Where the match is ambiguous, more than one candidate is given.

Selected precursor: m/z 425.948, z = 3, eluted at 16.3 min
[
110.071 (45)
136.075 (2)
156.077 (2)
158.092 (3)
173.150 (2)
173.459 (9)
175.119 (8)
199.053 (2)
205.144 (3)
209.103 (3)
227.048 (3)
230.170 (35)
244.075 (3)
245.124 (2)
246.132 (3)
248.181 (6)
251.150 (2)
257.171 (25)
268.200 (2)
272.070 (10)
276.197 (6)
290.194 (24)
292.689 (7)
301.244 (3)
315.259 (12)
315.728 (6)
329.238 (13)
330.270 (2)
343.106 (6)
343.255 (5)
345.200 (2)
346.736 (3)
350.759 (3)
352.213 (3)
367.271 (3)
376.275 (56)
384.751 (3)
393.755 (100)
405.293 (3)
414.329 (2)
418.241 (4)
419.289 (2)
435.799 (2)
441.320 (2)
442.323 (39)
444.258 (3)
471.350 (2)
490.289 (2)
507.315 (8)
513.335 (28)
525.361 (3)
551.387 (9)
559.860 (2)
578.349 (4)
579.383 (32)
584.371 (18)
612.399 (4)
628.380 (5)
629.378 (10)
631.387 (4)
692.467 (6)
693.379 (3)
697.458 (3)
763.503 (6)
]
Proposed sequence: [TMT6plex]-VLHLAHK[TMT6plex], probability 0.99
Modified residues: a TMT 6/10/11-plex tag on the N-terminus and a TMT 6/10/11-plex tag on K7
Molecular formula: C54[13C]8H104N14[15N]2O12
Calculated monoisotopic mass: 1274.8229 Da
Matched intensity: 56%
Cleavages seen: 6 of 6
Protein: Geranylgeranyl transferase type-2 subunit alpha (RABGGTA, Q92696)
Location: 445-451
Protein's organism: Homo sapiens
Residues the ladder does not order: none
Explained peaks:
| m/z | ion |
|---|---|
| 110.071 | immonium H |
| 209.103 | AH internal |
| 230.170 | whole tag |
| 251.150 | LH internal |
| 257.171 | y2++ |
| 290.194 | b3++ |
| 292.689 | y3++ |
| 301.244 | a1 |
| 329.238 | b1 |
| 346.736 | b4++ |
| 376.275 | y1 |
| 414.329 | a2 |
| 442.323 | b2 |
| 513.335 | y2 |
| 551.387 | a3 |
| 579.383 | b3 |
| 584.371 | y3 |
| 692.467 | b4 |
| 697.458 | y4 |
| 763.503 | b5 |

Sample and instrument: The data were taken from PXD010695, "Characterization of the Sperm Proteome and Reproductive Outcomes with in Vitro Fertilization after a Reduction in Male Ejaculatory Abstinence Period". This sample is of Homo sapiens origin. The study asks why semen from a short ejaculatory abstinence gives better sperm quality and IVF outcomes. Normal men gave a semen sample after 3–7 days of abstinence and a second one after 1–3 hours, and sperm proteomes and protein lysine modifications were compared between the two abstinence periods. Sample details: material: sperm from semen; clinical group: normal. Protein cleavage by trypsin. Acquisition: HCD on Orbitrap Fusion.